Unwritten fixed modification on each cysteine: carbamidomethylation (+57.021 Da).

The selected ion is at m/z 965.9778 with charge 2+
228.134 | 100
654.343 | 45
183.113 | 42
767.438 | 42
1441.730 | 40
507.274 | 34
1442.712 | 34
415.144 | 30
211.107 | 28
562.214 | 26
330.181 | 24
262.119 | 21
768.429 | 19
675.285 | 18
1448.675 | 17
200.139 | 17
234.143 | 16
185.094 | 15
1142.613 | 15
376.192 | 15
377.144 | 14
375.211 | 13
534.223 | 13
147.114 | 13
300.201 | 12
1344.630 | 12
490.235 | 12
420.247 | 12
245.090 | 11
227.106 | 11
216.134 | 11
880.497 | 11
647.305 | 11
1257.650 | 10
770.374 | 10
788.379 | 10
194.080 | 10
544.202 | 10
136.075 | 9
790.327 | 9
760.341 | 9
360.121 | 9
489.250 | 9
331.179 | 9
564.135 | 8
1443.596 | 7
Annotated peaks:
228.134  b(2)
654.343  y(6)
767.438  y(7)
1441.730  y(13)
507.274  y(5)
211.107  b(2)-NH3
562.214  int. PSDDF
262.119  int. NF
200.139  a(2)
234.143  y(2)
185.094  int. PS
1142.613  y(10)
147.114  y(1)
490.235  b(4)
420.247  y(4)
216.134  y(2)-H2O
880.497  y(8)
1257.650  y(11)
770.374  y(14)-NH3++
Ranking:
1. LNFDPSDDFILFSSVSK (confidence 99%)
Mods: none
Theoretical neutral mass: 1929.9360 Da
Precursor mass error: +2.6 ppm
Cleavages seen: 11 of 16
Protein match: Probable GTP-binding protein EngB (engB, P64072)
Organism: Streptococcus pneumoniae
Order not shown by the fragments: L1-N2, F3-D4, P5-S6, D8-F9, S14-V15

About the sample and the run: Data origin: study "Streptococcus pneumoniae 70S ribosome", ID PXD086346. The analysed material came from Streptococcus pneumoniae TIGR4. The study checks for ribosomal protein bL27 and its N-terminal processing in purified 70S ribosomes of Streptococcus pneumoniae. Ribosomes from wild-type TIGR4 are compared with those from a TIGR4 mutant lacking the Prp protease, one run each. The sample: strain: TIGR4; material: purified 70S ribosome; extract: in-gel trypsin digest, three gel slices. The protease used was trypsin. Mass spectrometer used: Q Exactive HF.